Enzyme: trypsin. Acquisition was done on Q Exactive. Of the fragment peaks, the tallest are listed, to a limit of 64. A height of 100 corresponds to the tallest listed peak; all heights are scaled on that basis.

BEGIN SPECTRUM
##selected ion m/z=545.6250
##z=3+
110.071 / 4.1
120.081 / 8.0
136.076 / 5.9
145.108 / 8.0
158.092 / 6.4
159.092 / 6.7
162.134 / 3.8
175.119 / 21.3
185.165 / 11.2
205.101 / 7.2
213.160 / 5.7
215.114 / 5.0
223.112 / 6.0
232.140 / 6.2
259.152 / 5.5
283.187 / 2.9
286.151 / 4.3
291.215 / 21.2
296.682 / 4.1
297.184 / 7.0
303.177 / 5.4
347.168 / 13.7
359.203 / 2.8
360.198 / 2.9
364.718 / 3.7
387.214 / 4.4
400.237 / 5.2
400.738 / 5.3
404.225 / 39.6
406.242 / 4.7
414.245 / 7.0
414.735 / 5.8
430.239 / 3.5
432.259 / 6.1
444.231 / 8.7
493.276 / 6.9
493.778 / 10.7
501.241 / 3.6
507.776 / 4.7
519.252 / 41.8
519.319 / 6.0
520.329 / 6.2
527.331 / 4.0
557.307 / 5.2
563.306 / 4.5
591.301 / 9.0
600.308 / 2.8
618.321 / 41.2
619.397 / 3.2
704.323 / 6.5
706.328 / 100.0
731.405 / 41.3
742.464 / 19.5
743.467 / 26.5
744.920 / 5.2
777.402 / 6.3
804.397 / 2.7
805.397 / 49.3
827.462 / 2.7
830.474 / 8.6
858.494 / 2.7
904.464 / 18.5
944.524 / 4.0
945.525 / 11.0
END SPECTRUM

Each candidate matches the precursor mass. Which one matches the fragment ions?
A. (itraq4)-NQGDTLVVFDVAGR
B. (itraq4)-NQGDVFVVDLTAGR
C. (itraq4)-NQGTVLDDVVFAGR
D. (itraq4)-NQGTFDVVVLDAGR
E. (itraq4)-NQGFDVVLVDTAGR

Best fit: E
Count of matched b and y ions: 6 for A, 11 for B, 6 for C, 6 for D and 15 for E.

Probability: 99%
Peak labels:
120.081	Imm-F
145.108	cleaved tag
158.092	y1-NH3
175.119	y1
185.165	int. VL-CO
213.160	int. VL
215.114	y2-NH3
232.140	y2
259.152	b1
286.151	y3-NH3
303.177	y3
387.214	b2
404.225	y4
444.231	b3
501.241	y5-H2O
519.252	y5
563.306	a4
591.301	b4
600.308	y6-H2O
618.321	y6
706.328	b5
731.405	y7
777.402	a6
805.397	b6
830.474	y8
904.464	b7